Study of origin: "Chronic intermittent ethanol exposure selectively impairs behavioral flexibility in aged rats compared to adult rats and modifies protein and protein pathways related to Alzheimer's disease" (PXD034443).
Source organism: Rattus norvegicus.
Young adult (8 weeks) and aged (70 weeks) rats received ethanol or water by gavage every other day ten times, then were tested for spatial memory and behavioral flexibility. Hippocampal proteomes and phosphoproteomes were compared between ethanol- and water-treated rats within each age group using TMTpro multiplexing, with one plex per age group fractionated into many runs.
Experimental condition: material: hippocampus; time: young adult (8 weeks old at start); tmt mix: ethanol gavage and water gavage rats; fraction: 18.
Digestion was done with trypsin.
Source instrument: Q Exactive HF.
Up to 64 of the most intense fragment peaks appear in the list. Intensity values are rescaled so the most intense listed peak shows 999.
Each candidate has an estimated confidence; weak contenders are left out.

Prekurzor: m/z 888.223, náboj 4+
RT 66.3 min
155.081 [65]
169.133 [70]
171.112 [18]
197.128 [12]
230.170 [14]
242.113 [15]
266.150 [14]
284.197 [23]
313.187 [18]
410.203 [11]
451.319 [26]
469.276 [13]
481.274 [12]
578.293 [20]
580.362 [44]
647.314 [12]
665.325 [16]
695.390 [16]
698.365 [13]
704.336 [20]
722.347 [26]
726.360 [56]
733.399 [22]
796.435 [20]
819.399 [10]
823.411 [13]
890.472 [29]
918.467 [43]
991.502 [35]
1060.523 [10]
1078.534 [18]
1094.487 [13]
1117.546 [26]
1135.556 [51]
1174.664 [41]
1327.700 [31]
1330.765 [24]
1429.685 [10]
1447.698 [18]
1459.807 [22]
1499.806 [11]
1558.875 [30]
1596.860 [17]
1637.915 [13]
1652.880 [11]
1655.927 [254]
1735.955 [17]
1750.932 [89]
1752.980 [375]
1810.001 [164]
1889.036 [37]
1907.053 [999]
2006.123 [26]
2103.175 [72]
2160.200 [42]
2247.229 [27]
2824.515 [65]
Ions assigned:
  451.319 y1
  580.362 y2
  695.390 y3
  796.435 y4
  1174.664 y8
  1330.765 y9
  1459.807 y10
  1558.875 y11
  1655.927 y12
  1752.980 y13
  1810.001 y14
  1907.053 y15
  2006.123 y16
  2103.175 y17
  2160.200 y18
  2247.229 y19
  2824.515 y26
  171.112 b2
  284.197 b3
  469.276 b6
  726.360 b8
  823.411 b9
  991.502 b11
  1078.534 b12
  1135.556 b13
  1447.698 b17
  1637.915 y12-H2O
  1735.955 y13-NH3
  1889.036 y15-H2O
  1060.523 b12-H2O
  1117.546 b13-H2O
  1429.685 b17-H2O
  698.365 a8
  155.081 internal GP
  169.133 internal PV-CO
  197.128 internal PV
  242.113 internal SGP
  266.150 internal PPA
  313.187 internal ALAG
  410.203 internal PPASG
Peptide call: VALAGGPC[Carbamidomethyl]PPASGPASGPVPGPPVERPPLATDEK[TMTpro]
Certainty: 99%
Elemental formula: C151[13C]7H254N40[15N]2O48S
Calculated monoisotopic mass: 3548.8622 Da
Intensity explained: 88%
Cleavages seen: 24 of 33
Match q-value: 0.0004
Species: Rattus norvegicus
Observed mass: 3548.863 Da
Stretches of unproven order: V1-A2, A4-G6, P7-C8, P10-A11, P14-A15, P27-A30